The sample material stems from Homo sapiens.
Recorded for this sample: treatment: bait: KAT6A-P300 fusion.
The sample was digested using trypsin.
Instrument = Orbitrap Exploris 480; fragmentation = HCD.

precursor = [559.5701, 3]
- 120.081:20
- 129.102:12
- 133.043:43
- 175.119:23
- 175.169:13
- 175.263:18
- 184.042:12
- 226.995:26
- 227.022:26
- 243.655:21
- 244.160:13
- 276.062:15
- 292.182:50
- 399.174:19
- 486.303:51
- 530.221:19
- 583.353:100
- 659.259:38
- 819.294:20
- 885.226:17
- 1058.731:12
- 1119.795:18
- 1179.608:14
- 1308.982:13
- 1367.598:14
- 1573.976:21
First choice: [Carbamidomethyl]-GFHMEC[Carbamidomethyl]C[Carbamidomethyl]DPPLTR
Match confidence: 70%
Precursor neutral mass: 1675.688 Da
Peak annotations: immonium F at 120.081 | immonium C(cam) at 133.043 | y1 at 175.119 | y4 2+ at 243.655 | internal C[Carbamidomethyl]D at 276.062 | y5 2+ at 292.182 | b3 at 399.174 | y4 at 486.303 | b4 at 530.221 | y5 at 583.353 | b5 at 659.259 | b6 at 819.294